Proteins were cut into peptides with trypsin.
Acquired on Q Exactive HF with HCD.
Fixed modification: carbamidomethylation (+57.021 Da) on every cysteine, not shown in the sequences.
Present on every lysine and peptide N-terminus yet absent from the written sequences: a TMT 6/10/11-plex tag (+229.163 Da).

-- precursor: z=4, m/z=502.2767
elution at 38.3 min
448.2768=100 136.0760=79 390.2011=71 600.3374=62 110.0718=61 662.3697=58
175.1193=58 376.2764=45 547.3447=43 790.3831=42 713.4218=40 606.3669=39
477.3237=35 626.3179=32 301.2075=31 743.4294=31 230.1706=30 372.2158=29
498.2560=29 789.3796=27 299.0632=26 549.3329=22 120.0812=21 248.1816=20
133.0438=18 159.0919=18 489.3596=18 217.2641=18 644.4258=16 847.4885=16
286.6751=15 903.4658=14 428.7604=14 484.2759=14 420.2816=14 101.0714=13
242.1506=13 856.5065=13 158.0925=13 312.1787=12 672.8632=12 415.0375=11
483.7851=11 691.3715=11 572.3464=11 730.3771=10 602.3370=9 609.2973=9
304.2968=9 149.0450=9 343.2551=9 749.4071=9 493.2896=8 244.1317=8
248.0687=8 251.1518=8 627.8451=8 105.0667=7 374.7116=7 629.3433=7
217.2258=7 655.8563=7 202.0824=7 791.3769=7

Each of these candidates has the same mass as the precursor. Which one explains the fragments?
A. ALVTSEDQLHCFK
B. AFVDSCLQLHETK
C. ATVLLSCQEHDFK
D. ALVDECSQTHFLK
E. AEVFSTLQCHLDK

Select B (AFVDSCLQLHETK).

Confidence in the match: very strong
Annotation: 448.2768 is b2+; 110.0718 is H immonium; 662.3697 is b4+; 376.2764 is y1+; 547.3447 is b3+; 606.3669 is y3+; 477.3237 is y2+; 301.2075 is b1+; 743.4294 is y4+; 230.1706 is cleaved tag; 372.2158 is y4++; 549.3329 is y7++; 120.0812 is F immonium; 133.0438 is C(cam) immonium; 428.7604 is y5++; 484.2759 is y6-NH3++; 420.2816 is a2+; 101.0714 is Q immonium; 242.1506 is internal LQ; 856.5065 is y5+; 672.8632 is y9++; 483.7851 is y6-H2O++; 730.3771 is y10++; 749.4071 is b5+; 248.0687 is internal SC; 251.1518 is internal LH; 629.3433 is y8++
Probably mixed in: CPLLYQWHR/3 at m/z 501.27, with 175.1193 is y1+; 312.1787 is y2+; 498.2560 is y3+; 600.3374 is b3+; 626.3179 is y4+; 713.4218 is b4+; 789.3796 is y5+